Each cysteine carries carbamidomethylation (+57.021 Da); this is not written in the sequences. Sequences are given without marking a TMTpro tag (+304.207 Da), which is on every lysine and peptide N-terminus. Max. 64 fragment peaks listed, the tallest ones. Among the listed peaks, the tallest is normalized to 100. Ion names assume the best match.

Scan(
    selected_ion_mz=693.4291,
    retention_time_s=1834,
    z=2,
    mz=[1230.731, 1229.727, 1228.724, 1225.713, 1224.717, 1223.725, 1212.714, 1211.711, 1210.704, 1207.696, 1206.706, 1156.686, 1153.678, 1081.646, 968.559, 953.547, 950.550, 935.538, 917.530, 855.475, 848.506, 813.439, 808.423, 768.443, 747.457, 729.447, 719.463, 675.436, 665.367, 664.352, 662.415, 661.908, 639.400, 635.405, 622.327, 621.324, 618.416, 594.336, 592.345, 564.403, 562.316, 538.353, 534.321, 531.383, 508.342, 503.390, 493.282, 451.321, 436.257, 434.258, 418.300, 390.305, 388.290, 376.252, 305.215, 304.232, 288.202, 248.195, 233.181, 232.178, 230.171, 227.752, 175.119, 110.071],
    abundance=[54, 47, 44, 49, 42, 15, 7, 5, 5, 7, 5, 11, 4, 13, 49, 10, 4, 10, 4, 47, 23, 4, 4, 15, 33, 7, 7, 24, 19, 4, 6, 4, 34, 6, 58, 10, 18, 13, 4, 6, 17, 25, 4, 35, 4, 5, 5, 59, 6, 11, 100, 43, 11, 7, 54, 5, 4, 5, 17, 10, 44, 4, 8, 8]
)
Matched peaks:
| m/z | ion |
|---|---|
| 451.321 | y1 |
| 538.353 | y2 |
| 639.400 | y3 |
| 768.443 | y4 |
| 855.475 | y5 |
| 968.559 | y6 |
| 418.300 | b1 |
| 531.383 | b2 |
| 618.416 | b3 |
| 747.457 | b4 |
| 848.506 | b5 |
| 935.538 | b6 |
| 950.550 | y6-H2O |
| 729.447 | b4-H2O |
| 917.530 | b6-H2O |
| 390.305 | a1 |
| 503.390 | a2 |
| 719.463 | a4 |
| 305.215 | whole tag |
Best match: IISETSK
Certainty: 0.99
Modified residues: only the fixed ones
Calculated monoisotopic mass: 1384.8423 Da
Precursor mass error: +1.0 ppm
Explained intensity: 47%
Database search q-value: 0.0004
Neutral mass: 1384.844 Da
Residues the ladder does not order: none

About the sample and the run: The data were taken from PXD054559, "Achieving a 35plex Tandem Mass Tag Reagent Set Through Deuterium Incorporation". Species sampled: Homo sapiens. Sample conditions: material: cells. Protein digestion was performed with trypsin. Acquired with HCD fragmentation.